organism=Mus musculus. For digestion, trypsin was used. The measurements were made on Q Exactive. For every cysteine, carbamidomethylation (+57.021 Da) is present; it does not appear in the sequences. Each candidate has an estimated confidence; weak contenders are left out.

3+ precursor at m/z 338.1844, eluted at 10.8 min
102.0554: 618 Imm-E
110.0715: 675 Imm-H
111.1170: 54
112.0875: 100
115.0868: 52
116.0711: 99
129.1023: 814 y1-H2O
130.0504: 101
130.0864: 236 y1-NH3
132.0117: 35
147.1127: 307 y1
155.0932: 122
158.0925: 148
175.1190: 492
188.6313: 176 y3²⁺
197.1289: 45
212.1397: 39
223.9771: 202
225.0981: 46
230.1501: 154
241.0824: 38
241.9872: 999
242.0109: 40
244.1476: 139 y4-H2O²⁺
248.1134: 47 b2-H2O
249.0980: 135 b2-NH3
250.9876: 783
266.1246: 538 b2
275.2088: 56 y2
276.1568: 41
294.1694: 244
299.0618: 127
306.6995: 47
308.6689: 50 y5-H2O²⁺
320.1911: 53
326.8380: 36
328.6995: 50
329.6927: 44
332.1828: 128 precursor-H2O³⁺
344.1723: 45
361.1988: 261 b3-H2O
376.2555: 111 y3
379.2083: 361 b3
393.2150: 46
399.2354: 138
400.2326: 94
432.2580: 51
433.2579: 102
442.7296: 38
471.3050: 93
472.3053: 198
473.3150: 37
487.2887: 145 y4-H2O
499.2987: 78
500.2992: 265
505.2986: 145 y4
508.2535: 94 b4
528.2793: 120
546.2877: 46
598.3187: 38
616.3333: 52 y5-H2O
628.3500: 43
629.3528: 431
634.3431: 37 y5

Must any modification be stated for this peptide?
No, none to report.

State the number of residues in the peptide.
It contains 8 residues.

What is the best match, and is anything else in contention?
HQLEETKK
ID confidence: fairly confident

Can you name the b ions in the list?
b2, b3 and b4.

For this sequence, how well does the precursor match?
Error -3.5 ppm vs. calculated m/z 338.1856.